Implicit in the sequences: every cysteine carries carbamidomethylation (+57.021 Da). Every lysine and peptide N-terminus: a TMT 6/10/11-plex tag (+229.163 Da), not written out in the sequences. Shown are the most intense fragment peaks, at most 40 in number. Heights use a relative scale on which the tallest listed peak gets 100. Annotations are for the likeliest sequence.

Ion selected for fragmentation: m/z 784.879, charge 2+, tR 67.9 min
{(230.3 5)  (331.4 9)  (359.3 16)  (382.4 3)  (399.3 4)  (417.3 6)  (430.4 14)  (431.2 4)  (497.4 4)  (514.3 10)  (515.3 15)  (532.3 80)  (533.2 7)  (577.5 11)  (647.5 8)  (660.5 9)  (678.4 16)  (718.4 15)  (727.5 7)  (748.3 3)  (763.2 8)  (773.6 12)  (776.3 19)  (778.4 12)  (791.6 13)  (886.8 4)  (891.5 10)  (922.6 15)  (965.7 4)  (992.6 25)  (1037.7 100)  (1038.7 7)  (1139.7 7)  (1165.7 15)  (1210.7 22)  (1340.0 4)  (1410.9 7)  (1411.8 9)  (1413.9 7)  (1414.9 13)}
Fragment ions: y4 (532.3), y5 (647.5), y6 (778.4), y7 (891.5), y8 (992.6), y9 (1139.7), y10 (1210.7), b1 (359.3), b2 (430.4), b3 (577.5), b4 (678.4), b5 (791.6), b6 (922.6), b7 (1037.7), b8 (1165.7), b10²⁺ (718.4), y4-H2O (514.3), y4-NH3 (515.3), b4-H2O (660.5), b5-H2O (773.6), a1 (331.4), precursor-H2O²⁺ (776.3), b2 13C (431.2), y4 13C (533.2), b7 13C (1038.7)
First choice: EAFTIMDQNRD 0.99
Elemental formula: C63[13C]4H106N17[15N]O23S
Calculated monoisotopic mass: 1567.7503 Da
Share of listed intensity explained: 84%
Cleavages seen: 9 of 10
Neutral mass: 1567.743 Da
Cleavage: one end was not made by the enzyme
Order not fixed by the main ion series: N9-R10

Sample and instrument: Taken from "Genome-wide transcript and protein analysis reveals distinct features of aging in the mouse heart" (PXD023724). The sample comes from Mus musculus. The sample: strain: Diversity Outbred; material: heart; mixed in run: 10 mice of ages 6, 12 and 18 months, both sexes. The peptides come from proteins digested with trypsin. Spectra were recorded on Orbitrap Fusion using CID fragmentation. Fragment m/z values are accurate only to about 0.5.